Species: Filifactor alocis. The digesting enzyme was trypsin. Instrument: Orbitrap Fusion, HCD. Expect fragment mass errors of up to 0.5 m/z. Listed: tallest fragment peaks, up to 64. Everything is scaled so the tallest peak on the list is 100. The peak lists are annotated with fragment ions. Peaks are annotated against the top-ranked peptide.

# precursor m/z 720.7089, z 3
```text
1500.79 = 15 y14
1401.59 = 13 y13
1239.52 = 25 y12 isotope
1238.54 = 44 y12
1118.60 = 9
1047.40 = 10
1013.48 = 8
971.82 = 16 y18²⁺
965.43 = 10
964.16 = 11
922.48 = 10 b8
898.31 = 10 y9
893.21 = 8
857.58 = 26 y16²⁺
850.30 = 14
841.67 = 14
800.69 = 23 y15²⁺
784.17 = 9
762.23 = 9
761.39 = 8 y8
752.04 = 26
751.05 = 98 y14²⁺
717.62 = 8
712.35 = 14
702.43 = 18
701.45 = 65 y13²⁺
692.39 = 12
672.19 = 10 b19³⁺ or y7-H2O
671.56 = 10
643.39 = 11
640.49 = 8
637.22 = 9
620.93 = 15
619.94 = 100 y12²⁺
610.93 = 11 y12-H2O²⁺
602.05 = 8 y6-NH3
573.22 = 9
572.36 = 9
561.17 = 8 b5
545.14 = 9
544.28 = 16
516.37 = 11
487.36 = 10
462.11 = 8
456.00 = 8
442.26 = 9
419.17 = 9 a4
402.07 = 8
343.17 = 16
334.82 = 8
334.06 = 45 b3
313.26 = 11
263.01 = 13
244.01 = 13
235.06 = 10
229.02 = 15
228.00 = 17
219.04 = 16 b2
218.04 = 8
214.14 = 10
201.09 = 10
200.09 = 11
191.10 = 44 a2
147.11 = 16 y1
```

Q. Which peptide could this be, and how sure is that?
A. AFDLNVVYPENHAATTAAKK
Certainty: 0.99

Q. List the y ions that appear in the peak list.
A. y1, y8, y9, y12, y13, y14, y15, y16 and y18.

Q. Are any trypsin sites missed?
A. 1 altogether: after K19.

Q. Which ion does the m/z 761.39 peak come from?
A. The ion y8 accounts for m/z 761.39: the last 8 residues (AATTAAKK), charge 1+.